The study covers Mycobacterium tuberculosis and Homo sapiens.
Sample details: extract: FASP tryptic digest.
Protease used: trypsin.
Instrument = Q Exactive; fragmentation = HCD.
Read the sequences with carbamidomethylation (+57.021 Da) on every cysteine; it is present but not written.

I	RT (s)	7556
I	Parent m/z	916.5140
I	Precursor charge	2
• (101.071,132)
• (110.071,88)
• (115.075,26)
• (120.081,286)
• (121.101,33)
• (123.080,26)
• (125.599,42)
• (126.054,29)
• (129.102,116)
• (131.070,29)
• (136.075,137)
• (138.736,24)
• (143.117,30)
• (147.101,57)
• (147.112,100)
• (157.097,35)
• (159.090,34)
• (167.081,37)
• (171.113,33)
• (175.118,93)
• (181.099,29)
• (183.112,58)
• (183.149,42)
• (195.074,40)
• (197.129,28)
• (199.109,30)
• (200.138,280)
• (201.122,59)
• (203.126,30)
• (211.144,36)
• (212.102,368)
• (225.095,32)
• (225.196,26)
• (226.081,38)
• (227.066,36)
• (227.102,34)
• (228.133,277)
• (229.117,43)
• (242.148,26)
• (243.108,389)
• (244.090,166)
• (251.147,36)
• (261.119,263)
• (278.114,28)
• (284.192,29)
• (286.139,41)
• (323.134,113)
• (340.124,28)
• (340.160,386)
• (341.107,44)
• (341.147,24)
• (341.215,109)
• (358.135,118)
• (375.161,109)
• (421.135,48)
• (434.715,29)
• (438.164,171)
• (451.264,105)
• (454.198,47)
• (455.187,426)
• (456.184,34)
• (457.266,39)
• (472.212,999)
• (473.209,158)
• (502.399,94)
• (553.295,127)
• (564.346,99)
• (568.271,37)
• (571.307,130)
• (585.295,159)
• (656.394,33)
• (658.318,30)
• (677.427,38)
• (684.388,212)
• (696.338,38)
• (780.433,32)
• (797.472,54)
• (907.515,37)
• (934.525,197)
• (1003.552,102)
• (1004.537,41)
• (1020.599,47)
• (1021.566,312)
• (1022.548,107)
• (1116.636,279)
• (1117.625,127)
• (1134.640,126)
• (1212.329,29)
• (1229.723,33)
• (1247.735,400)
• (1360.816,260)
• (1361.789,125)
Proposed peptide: NIITEIIHSILLPNQN
Confidence: 99%
Modifications: none | Mass error: -3.8 ppm | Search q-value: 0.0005 | Precursor neutral mass: 1831.013 Da | Peptide ends: one end was not made by the enzyme | Order not fixed by the main ion series: N1-I2, T4-E5, Q15-N16
Fragment annotation: 261.119 y2 | 375.161 y3 | 472.212 y4 | 585.295 y5 | 228.133 b2 | 341.215 b3 | 571.307 b5 | 684.388 b6 | 797.472 b7 | 934.525 b8 | 1021.566 b9 | 1134.640 b10 | 1247.735 b11 | 1360.816 b12 | 243.108 y2-H2O | 244.090 y2-NH3 | 358.135 y3-NH3 | 455.187 y4-NH3 | 568.271 y5-NH3 | 553.295 b5-H2O | 1003.552 b9-H2O | 1004.537 b9-NH3 | 1116.636 b10-H2O | 1117.625 b10-NH3 | 1229.723 b11-H2O | 200.138 a2 | 656.394 a6 | 907.515 p-H2O++ | 183.112 int. SI-H2O | 183.149 int. LP-CO | 201.122 int. SI | 211.144 int. LP | 212.102 int. PN | 225.095 int. HS | 251.147 int. IH | 340.160 int. PNQ | 451.264 int. IIHS | 457.266 int. IITE | 101.071 immonium Q | 110.071 immonium H